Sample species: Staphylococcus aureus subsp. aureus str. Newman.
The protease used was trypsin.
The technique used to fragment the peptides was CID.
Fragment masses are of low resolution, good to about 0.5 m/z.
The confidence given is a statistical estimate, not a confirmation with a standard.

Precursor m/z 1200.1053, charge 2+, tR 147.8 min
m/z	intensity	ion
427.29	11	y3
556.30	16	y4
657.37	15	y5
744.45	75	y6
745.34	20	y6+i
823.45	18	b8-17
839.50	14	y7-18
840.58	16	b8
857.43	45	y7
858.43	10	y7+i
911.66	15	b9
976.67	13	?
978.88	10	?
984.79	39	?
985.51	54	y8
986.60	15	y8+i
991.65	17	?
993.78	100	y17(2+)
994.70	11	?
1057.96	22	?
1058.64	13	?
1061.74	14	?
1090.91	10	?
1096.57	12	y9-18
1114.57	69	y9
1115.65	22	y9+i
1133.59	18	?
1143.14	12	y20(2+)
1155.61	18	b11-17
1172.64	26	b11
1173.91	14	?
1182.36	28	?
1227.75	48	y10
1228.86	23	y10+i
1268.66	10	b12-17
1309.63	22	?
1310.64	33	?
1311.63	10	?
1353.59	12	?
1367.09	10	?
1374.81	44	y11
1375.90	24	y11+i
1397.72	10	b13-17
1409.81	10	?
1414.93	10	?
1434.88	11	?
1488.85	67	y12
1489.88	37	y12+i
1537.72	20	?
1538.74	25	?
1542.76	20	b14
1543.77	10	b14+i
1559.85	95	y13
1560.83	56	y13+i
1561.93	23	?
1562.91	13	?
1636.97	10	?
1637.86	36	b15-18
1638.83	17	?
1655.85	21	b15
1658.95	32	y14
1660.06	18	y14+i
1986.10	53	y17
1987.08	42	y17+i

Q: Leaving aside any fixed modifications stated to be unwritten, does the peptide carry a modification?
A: Yes. Modification entry: a heavy SILAC label on R21.

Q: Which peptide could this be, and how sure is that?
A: NGLEPTEVANFLEQLSTEIER(+10), probability 0.99

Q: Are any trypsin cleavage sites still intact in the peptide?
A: No.

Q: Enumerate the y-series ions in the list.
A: y3, y4, y5, y6, y7, y8, y9, y10, y11, y12, y13, y14, y17 and y20.

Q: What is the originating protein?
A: Uncharacterized protein (NWMN_1102, A0A0H3KFX5), residues 18 to 38.